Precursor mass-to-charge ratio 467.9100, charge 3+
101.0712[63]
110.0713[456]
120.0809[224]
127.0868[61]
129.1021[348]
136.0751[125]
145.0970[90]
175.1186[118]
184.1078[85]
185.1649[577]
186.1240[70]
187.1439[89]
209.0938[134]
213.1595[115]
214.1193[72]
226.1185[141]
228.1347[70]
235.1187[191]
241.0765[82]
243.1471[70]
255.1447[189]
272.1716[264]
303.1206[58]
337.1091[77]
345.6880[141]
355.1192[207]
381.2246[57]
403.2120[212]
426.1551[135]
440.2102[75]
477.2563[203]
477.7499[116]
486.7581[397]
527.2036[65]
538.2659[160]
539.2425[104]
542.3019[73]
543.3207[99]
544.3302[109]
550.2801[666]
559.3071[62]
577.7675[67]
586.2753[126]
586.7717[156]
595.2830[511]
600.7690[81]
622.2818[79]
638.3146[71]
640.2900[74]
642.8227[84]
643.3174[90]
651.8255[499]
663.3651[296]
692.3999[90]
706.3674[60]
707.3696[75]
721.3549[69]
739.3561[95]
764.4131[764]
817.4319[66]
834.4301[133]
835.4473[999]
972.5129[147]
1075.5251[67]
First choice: VLNCHATIFMPR
Probability correct: 99%
Modifications: none
Molecular formula: C62H100N18O15S2
Calculated monoisotopic mass: 1400.7057 Da
Precursor error: +1.8 ppm
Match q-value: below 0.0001
Protein: threonine ammonia-lyase (Amuc_0585, B2UPE5)
Taxon: Akkermansia muciniphila
Observed mass: 1400.708 Da
Residues whose order the peaks leave open: none
Matched peaks: 175.1186 y1 | 272.1716 y2 | 403.2120 y3 | 550.2801 y4 | 663.3651 y5 | 764.4131 y6 | 835.4473 y7 | 972.5129 y8 | 486.7581 y8++ | 1075.5251 y9 | 538.2659 y9++ | 595.2830 y10++ | 651.8255 y11++ | 213.1595 b2 | 739.3561 b7 | 255.1447 y2-NH3 | 817.4319 y7-H2O | 477.7499 y8-H2O++ | 586.2753 y10-H2O++ | 586.7717 y10-NH3++ | 642.8227 y11-H2O++ | 643.3174 y11-NH3++ | 834.4301 b8-H2O | 185.1649 a2 | 228.1347 LN internal | 241.0765 CH internal | 355.1192 NCH internal | 426.1551 NCHA internal | 110.0713 imm. H | 120.0809 imm. F

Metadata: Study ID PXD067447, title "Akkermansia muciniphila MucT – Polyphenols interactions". This one is from Akkermansia muciniphila ATCC BAA-835. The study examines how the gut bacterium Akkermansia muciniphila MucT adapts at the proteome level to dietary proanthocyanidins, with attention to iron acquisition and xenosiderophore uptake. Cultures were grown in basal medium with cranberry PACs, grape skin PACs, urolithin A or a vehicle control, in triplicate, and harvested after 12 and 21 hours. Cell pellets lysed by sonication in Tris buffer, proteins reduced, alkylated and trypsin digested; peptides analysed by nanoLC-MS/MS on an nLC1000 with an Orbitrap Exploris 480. Sample conditions: strain: MucT (ATCC BAA-835); material: cells; medium: basal medium; treatment: vehicle control; time: 12 h. Cleaved with trypsin. Spectra were recorded on Orbitrap Exploris 480 using HCD fragmentation.